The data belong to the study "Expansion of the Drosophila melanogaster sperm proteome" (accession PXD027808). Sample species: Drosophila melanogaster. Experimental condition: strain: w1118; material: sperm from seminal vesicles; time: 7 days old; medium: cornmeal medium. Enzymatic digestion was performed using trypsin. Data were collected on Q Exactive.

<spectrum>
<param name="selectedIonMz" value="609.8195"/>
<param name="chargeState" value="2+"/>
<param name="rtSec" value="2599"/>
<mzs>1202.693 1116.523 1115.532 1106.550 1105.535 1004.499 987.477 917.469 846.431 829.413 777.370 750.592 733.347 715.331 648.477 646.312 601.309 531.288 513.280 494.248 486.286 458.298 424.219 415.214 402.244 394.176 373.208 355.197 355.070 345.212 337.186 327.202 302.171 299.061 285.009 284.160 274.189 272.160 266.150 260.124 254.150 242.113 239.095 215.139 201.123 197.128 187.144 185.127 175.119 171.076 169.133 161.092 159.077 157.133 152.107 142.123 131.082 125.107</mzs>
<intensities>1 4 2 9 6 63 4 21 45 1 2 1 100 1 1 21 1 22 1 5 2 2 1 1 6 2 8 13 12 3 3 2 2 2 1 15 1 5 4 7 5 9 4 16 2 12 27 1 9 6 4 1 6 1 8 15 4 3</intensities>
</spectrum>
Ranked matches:
#1 LTSALSDEQVR (confidence 0.99)
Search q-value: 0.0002
Protein: Dynein heavy chain at 16F (Dhc16F, Q9VWZ3)
Residues: 2902-2912
Protein's organism: Drosophila melanogaster
Neutral mass: 1217.624 Da
Stretches of unproven order: L1-T2
Assignments: 175.12 [y1+]; 274.19 [y2+]; 402.24 [y3+]; 531.29 [y4+]; 646.31 [y5+]; 733.35 [y6+]; 846.43 [y7+]; 917.47 [y8+]; 1004.50 [y9+]; 215.14 [b2+]; 302.17 [b3+]; 373.21 [b4+]; 513.28 [y4-H2O+]; 715.33 [y6-H2O+]; 987.48 [y9-NH3+]; 197.13 [b2-H2O+]; 284.16 [b3-H2O+]; 355.20 [b4-H2O+]; 187.14 [a2+]; 345.21 [a4+]; 601.31 [parent-NH3++]; 131.08 [int SA-CO]; 157.13 [int AL-CO]; 159.08 [int SA]; 185.13 [int AL]; 201.12 [int LS]; 242.11 [int TSA-H2O]; 254.15 [int SAL-H2O]; 260.12 [int TSA]; 272.16 [int SAL]